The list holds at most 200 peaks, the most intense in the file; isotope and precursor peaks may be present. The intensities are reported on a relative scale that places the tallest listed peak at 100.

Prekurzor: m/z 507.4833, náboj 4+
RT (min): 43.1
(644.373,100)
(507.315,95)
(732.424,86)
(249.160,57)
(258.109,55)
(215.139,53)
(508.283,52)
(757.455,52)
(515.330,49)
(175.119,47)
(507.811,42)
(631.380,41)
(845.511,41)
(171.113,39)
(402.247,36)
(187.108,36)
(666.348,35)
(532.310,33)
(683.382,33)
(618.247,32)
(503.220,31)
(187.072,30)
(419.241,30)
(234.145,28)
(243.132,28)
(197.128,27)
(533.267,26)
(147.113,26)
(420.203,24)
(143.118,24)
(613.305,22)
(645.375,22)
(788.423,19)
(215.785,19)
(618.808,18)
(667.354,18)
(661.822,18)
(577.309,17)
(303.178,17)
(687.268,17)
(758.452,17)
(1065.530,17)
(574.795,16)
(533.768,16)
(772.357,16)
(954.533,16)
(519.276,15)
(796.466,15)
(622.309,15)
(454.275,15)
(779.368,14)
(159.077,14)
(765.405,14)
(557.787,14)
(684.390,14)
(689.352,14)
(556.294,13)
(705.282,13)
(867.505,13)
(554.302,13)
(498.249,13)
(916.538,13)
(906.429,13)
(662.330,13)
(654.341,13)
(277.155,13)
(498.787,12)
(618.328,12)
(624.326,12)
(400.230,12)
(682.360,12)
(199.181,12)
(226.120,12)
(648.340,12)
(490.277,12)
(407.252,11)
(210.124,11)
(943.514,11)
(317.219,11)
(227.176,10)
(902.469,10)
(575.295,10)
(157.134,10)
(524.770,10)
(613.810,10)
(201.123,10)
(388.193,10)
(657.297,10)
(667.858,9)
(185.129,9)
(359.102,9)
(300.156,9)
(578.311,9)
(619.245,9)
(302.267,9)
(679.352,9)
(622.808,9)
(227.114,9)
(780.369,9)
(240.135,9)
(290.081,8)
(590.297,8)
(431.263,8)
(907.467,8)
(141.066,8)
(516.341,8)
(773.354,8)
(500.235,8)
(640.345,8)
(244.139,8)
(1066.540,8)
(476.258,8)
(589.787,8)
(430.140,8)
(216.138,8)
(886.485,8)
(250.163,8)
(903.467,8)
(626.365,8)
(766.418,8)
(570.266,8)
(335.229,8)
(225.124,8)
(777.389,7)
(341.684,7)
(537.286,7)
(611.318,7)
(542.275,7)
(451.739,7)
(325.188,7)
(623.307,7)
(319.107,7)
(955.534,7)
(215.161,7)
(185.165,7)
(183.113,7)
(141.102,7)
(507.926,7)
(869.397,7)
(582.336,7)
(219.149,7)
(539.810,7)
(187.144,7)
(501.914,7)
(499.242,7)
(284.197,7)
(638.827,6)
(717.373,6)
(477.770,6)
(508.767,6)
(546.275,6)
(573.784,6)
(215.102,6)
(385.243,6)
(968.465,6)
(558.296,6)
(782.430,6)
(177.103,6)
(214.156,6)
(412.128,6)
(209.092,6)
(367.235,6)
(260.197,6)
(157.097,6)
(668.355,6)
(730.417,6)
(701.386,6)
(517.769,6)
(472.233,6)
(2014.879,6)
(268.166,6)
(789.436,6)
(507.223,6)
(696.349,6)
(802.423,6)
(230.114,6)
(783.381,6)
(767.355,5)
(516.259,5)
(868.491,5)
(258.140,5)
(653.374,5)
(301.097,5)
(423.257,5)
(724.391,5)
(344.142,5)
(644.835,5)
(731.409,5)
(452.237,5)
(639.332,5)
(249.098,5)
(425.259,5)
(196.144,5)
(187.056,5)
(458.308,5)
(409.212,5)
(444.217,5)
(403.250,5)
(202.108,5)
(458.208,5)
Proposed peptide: SRGSDDSSGFEHVFVGESK (secure)
Mods: none; Theoretical neutral mass: 2025.9028 Da; Mass error: +0.6 ppm; Explained intensity: 14%; Cleavages seen: 14 of 18; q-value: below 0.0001; From protein: Serine protease-like protein (Esi_0071_0026, D7G618); Protein positions: 245-263; Organism: Ectocarpus siliculosus; Neutral mass: 2025.904 Da; Stretches of unproven order: S1-R2, G3-S4, S8-G9, G16-E17
Assigned peaks: 147.113 = y1; 234.145 = y2; 420.203 = y4; 519.276 = y5; 666.348 = y6; 765.405 = y7; 902.469 = y8; 451.739 = y8++; 516.259 = y9++; 589.787 = y10++; 661.822 = y12++; 244.139 = b2; 388.193 = b4; 503.220 = b5; 618.247 = b6; 705.282 = b7; 216.138 = y2-H2O; 648.340 = y6-H2O; 227.114 = b2-NH3; 687.268 = b7-H2O; 344.142 = b7-H2O++; 452.237 = y8++ isotope; 619.245 = b6 isotope; 662.330 = y12++ isotope; 667.354 = y6 isotope; 668.355 = y6 2nd isotope; 903.467 = y8 isotope
Another precursor seems to contribute: YLEC(cam)SALTQHGLK, 3+, precursor 507.26. Ions: 260.197 = y2; 277.155 = b2; 317.219 = y3; 454.275 = y4; 582.336 = y5; 683.382 = y6; 796.466 = y7; 867.505 = y8; 954.533 = y9

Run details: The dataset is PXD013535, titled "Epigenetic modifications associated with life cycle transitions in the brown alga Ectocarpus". Species sampled: Ectocarpus siliculosus. Sample conditions: strain: Ec32; material: histones from isolated nuclei; extract: acid-extracted histones, SDS-PAGE gel band, protease digest. Digestion was done with trypsin. MS/MS on Q Exactive HF-X, fragmentation by HCD.